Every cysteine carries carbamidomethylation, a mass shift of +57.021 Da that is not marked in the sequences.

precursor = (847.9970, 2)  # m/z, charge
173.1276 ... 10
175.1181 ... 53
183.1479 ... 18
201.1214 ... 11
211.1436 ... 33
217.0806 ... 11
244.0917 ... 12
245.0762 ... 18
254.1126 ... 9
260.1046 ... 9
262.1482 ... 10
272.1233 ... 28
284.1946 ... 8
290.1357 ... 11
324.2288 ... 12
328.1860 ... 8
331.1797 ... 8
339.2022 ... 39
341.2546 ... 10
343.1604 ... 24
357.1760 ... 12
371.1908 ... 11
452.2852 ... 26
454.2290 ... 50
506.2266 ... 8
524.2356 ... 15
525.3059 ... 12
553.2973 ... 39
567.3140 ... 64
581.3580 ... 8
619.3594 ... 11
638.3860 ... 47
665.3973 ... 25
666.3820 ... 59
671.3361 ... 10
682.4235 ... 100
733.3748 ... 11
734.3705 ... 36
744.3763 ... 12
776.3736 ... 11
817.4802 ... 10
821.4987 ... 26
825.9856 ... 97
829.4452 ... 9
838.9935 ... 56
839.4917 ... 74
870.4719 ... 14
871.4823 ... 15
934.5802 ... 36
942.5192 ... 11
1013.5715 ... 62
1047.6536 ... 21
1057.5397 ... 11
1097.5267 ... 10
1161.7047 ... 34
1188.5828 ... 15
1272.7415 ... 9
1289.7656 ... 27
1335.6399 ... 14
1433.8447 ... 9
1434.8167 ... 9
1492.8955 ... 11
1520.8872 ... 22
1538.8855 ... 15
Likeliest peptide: TSTVQNLLRPPIISR (90%)
Modified residues: none
Elemental formula: C74H131N23O22
Theoretical neutral mass: 1693.9839 Da
Error: -2.6 ppm
Explained intensity: 46%
Organism: Homo sapiens
Order taken from the database: T1-T3, V4-L7, L8-R9, P10-I13
Fragment annotation:
173.1276  int. TV-28
175.1181  y1
183.1479  int. PI-28
201.1214  int. TV
211.1436  int. PI
262.1482  y2
272.1233  b3-18
290.1357  b3
324.2288  int. PII
371.1908  b4-18
581.3580  y10-17^2
665.3973  y6-17
682.4235  y6
744.3763  b7
821.4987  y7-17
838.9935  precursor-18^2
839.4917  precursor-17^2
934.5802  y8-17
1013.5715  b9
1047.6536  y9-17
1161.7047  y10-17
1289.7656  y11-17
1433.8447  b13
1520.8872  b14

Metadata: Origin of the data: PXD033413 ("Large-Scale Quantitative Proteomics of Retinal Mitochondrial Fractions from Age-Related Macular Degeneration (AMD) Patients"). The origin of the sample is Homo sapiens. Experimental condition: material: retinal pigment epithelium, organelle-enriched fraction; clinical group: early AMD (Minnesota Grading System stage 2). Digestion enzyme: trypsin. Analysis was carried out on Orbitrap Fusion Lumos.